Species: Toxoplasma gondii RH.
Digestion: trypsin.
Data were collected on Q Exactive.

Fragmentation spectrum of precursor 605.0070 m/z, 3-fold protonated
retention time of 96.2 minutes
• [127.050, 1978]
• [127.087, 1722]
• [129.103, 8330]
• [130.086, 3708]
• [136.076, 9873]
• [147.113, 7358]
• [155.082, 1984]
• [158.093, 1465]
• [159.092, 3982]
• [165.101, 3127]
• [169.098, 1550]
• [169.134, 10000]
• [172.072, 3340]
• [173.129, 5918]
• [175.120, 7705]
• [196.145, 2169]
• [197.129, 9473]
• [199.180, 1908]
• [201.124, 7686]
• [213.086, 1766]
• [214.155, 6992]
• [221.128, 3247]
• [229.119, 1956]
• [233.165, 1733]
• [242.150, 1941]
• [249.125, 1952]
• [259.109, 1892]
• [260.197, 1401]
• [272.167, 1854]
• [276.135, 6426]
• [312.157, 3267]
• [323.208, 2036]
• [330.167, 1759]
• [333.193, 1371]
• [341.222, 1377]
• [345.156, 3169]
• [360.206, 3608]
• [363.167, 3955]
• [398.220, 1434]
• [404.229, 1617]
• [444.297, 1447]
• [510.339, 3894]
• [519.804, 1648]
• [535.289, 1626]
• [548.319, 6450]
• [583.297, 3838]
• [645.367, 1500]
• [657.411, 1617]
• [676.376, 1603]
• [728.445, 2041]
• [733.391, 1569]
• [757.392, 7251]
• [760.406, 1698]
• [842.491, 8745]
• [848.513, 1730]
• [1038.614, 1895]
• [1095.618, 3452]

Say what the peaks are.
147.11 → y1
260.20 → y2
510.34 → y4
657.41 → y5
728.45 → y6
842.49 → y7
1038.61 → y9
519.80 → y9²⁺
1095.62 → y10
548.32 → y10²⁺
242.15 → b2
341.22 → b3
129.10 → y1-H2O
130.09 → y1-NH3
323.21 → b3-H2O
757.39 → b7-H2O
214.16 → a2
312.16 → internal-VET-H2O
330.17 → internal-VET
398.22 → internal-FHL

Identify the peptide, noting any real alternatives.
  QLVETFGPVNAFHLLK, probability 0.99

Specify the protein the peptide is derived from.
Splicing factor U2AF protein (TGVEG_308920, A0A125YHH9), residues 387 to 402; the same sequence is also encoded elsewhere (other genes: 1).

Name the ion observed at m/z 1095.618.
m/z 1095.618 is identified as y10, representing the last 10 residues (GPVNAFHLLK), charge 1+.

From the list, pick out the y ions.
y1, y2, y4, y5, y6, y7, y9 and y10.